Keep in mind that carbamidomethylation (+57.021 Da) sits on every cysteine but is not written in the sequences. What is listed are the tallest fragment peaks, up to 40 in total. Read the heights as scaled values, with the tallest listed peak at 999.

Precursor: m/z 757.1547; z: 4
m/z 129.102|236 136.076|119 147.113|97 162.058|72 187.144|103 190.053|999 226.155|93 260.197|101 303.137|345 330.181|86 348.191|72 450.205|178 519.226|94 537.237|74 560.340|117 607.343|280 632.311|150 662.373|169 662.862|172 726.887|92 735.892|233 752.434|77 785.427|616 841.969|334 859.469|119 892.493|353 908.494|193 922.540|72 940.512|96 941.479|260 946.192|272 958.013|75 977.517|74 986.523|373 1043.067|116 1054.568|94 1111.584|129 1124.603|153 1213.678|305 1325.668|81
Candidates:
* [Acetyl]-M[Oxidation]LFSLKYLGMTLVEQPKGEELSAAAIK - 0.99
Elemental formula: C137H225N31O41S2 | Precursor mass error: -0.6 ppm | Explained intensity: 93% | Cleavages seen: 16 of 26 | Protein match: Low density lipoprotein receptor adapter protein 1 (LDLRAP1, Q5SW96) | Residues: 46-72 | Observed mass: 3024.590 Da
Identified fragments: 147.113: y1 +K | 260.197: y2 +I | 560.340: y6 | 1213.678: y12 | 607.343: y12 2+ | 735.892: y14 2+ +EQ | 785.427: y15 2+ +V | 841.969: y16 2+ +L | 892.493: y17 2+ +T | 958.013: y18 2+ +M | 986.523: y19 2+ +G | 1043.067: y20 2+ +L | 1124.603: y21 2+ +Y | 859.469: y24 3+ +SLK | 908.494: y25 3+ +F | 946.192: y26 3+ +L | 190.053: b1 +[Acetyl]-M[Oxidation] | 303.137: b2 +L | 450.205: b3 +F | 537.237: b4 +S | 941.479: b7 +LKY | 1054.568: b8 +L | 1111.584: b9 +G | 129.102: y1-H2O | 662.862: y13-NH3 2+ | 726.887: y14-H2O 2+ | 977.517: y19-H2O 2+ | 519.226: b4-H2O | 632.311: b5-H2O | 1325.668: b11-H2O | 162.058: a1 | 226.155: int. PK | 330.181: int. LFS-H2O | 348.191: int. LFS | 136.076: Y immonium

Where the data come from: The sample derives from Homo sapiens. Fragmented using HCD.